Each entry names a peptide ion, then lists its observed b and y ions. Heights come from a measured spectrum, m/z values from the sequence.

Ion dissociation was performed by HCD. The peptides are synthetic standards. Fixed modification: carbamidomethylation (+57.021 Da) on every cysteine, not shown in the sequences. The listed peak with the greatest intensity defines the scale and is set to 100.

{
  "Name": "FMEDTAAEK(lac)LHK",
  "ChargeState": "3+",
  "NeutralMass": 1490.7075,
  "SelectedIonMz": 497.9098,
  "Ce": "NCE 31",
  "mz": [147.113,199.132,279.116,284.172,299.190,363.711,397.256,399.229,408.159,434.748,485.272,523.186,542.785,597.372,607.307,624.233,672.827,695.271,726.414,797.452,868.489,969.536,1084.563,1213.606],
  "intensity": [61,1,36,59,8,2,33,35,8,26,39,2,39,33,62,4,34,4,53,100,61,31,21,6],
  "label": ["y1","y3(2+)","b2","y2","y4(2+)","y5(2+)","y3","y6(2+)","b3","y7(2+)","y8(2+)","b4","y9(2+)","y4","y10(2+)","b5","y11(2+)","b6","y5","y6","y7","y8","y9","y10"]
}

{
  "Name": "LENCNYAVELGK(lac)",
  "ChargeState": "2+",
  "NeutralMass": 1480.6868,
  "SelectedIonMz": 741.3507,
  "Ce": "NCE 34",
  "mz": [243.134,357.177,518.282,617.350,688.388,851.451,965.494],
  "intensity": [85,17,100,66,99,54,53],
  "label": ["b2","b3","y4","y5","y6","y7","y8"]
}

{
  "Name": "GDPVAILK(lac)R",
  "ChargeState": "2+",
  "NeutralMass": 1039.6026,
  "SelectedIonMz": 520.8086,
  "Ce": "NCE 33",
  "mz": [173.056,175.119,270.108,369.177,375.235,386.258,434.784,440.214,488.319,553.298,601.403,672.440,771.509,868.561],
  "intensity": [3,14,11,3,7,1,22,7,21,2,30,100,26,12],
  "label": ["b2","y1","b3","b4","y2","y6(2+)","y7(2+)","b5","y3","b6","y4","y5","y6","y7"]
}

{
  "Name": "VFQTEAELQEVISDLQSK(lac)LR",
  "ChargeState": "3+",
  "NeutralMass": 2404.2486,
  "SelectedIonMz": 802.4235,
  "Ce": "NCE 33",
  "mz": [175.119,247.144,288.203,375.203,488.319,575.351,605.293,676.330,703.410,805.373,816.494,918.457,931.521,1018.553,1131.637,1175.558,1230.705,1274.626,1359.748],
  "intensity": [86,16,41,13,8,44,9,13,33,26,39,11,44,100,63,21,15,9,10],
  "label": ["y1","b2","y2","b3","y3","y4","b5","b6","y5","b7","y6","b8","y7","y8","y9","b10","y10","b11","y11"]
}

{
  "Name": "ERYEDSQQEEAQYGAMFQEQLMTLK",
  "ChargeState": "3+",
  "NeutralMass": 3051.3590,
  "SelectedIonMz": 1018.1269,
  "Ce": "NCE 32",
  "mz": [147.113,260.197,361.245,449.214,454.691,492.285,518.720,578.257,583.241,647.763,683.281,693.284,733.428,780.316,780.383,828.842,857.353,862.470,892.872,908.374,990.529,1008.974,1036.433,1137.597,1165.476,1224.506,1268.638,1281.048,1294.518,1339.675,1365.555,1396.696,1493.614,1559.760,1758.855],
  "intensity": [55,29,20,6,12,11,5,7,5,2,9,20,18,24,10,31,6,17,12,20,43,8,20,48,15,6,10,28,30,14,7,100,28,19,9],
  "label": ["y1","y2","y3","b3","b7(2+)","y4","b8(2+)","b4","b9(2+)","b10(2+)","b11(2+)","b5","y6","b6","y13(2+)","b13(2+)","b14(2+)","y7","b15(2+)","b7","y8","y17(2+)","b8","y9","b9","b20(2+)","y10","b21(2+)","b10","y11","b11","y12","b12","y13","y15"]
}

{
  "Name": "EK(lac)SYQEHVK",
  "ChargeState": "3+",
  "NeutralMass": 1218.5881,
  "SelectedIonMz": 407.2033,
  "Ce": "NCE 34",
  "mz": [147.113,246.181,383.240,417.198,512.283,640.341],
  "intensity": [100,51,54,28,31,47],
  "label": ["y1","y2","y3","b3","y4","y5"]
}

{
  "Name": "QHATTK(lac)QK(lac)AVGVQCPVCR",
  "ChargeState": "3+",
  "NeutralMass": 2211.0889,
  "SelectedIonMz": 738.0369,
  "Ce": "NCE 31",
  "mz": [175.119,337.162,346.154,434.218,434.220,438.210,534.278,539.257,569.796,573.281,619.330,647.841,673.339,691.301,697.375,737.369,739.373,867.432,918.428,1067.548,1138.585,1237.654,1294.675],
  "intensity": [73,17,12,5,3,28,79,30,69,38,9,36,14,12,12,15,77,100,12,14,51,32,8],
  "label": ["y1","b3","y5(2+)","y3","b7(2+)","b4","b8(2+)","b5","b9(2+)","y10(2+)","b10(2+)","b11(2+)","y11(2+)","y5","b12(2+)","y12(2+)","b6","b7","y7","b8","b9","b10","b11"]
}

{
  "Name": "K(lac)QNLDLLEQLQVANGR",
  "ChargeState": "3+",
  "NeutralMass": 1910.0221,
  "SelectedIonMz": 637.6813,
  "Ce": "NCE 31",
  "mz": [175.119,232.140,329.182,336.172,346.183,417.220,449.256,513.777,516.289,556.309,634.348,644.347,671.336,678.367,698.378,757.432,784.420,855.960,885.490,897.504,1014.533,1026.547,1154.605],
  "intensity": [28,6,15,4,9,29,1,2,21,16,100,37,9,1,1,14,17,2,12,14,4,4,2],
  "label": ["y1","y2","b2","b5(2+)","y3","y4","b7(2+)","b8(2+)","y5","b4","b10(2+)","y6","b5","y12(2+)","b11(2+)","y7","b6","y15(2+)","y8","b7","y9","b8","b9"]
}

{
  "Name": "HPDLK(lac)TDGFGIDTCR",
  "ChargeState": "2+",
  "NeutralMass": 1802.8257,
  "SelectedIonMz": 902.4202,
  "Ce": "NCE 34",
  "mz": [175.119,235.119,350.146,463.230,663.346,925.420,1629.721],
  "intensity": [37,100,5,10,4,6,10],
  "label": ["y1","b2","b3","b4","b5","y8","b14"]
}

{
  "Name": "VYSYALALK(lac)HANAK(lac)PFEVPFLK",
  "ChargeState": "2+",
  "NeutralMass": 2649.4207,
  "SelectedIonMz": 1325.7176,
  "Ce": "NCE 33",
  "mz": [147.113,260.197,263.139,350.171,407.265,504.318,513.234,584.271,603.386,697.356,732.429,768.393,785.425,879.497,881.477,976.550,977.543,1081.593,1176.666,1218.652,1247.703,1289.689,1361.746,1403.732,1432.783,1474.769,1569.842,1674.885,1769.958,1883.043,1954.080],
  "intensity": [8,26,7,7,8,100,1,6,13,3,5,7,3,3,3,29,16,4,4,9,4,10,5,8,7,15,10,20,5,3,1],
  "label": ["y1","y2","b2","b3","y3","y4","b4","b5","y5","b6","y6","b7","y13(2+)","y7","b8","y8","y16(2+)","b9","y9","b10","y10","b11","y11","b12","y12","b13","y13","b14","y14","y15","y16"]
}